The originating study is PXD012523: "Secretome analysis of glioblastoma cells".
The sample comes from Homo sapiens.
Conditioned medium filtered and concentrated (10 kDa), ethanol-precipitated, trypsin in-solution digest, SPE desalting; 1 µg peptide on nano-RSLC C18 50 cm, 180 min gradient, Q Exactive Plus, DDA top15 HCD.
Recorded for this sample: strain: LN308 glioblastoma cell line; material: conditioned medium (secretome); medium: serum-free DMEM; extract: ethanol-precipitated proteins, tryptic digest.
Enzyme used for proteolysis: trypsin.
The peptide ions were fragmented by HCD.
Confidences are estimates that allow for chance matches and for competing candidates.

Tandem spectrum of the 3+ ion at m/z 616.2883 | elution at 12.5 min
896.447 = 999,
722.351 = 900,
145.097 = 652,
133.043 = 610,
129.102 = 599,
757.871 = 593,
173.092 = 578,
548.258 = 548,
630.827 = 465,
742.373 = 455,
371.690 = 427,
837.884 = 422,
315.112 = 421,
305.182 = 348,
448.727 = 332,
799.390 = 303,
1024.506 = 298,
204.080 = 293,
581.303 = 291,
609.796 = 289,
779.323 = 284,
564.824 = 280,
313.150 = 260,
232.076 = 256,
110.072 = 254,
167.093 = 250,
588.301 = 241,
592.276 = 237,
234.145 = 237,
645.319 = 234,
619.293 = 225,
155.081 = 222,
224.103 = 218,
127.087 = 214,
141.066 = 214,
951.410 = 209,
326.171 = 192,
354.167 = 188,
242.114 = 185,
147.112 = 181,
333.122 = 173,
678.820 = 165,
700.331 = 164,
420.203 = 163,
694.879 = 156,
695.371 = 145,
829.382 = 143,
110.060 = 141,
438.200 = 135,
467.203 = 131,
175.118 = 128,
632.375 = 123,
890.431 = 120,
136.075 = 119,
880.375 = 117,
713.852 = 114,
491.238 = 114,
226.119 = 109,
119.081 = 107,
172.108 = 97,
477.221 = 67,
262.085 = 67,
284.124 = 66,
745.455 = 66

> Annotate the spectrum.
147.112,y1 +K
234.145,y2 +S
305.182,y3 +A
588.301,y6 +PAD
645.319,y7 +G
742.373,y8 +P
371.690,y8++
799.390,y9 +G
896.447,y10 +P
448.727,y10++
1024.506,y12 +GA
609.796,y13++ +H[+57.0215]
722.351,y15++ +PQ
757.871,y16++ +A
837.884,y17++ +C[+57.0215]
173.092,b2 +AT
333.122,b3 +C[+57.0215]
880.375,b8
951.410,b9 +A
129.102,y1-H2O
155.081,b2-H2O
315.112,b3-H2O
467.203,b9-H2O++
145.097,a2
204.080,int(C[+57.0215]A-CO)
226.119,int(PQ)
232.076,int(C[+57.0215]A)
262.085,int(TC[+57.0215])
284.124,int(PAD)
438.200,int(PGPAD)
477.221,int(PQH[+57.0215]G)
491.238,int(APQH[+57.0215])
548.258,int(PQH[+57.0215]GA)
110.072,H immonium
133.043,C(cam) immonium

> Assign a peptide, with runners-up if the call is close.
ATC[+57.0215]APQH[+57.0215]GAPGPGPADASK [highly likely, 90%]

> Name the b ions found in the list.
b2, b3, b8 and b9.

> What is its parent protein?
Filamin-A (FLNA, P21333), residues 2541 to 2559.

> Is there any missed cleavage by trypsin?
No missed cleavages.

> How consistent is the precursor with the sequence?
We calculate m/z 616.2882, so the error is +0.1 ppm.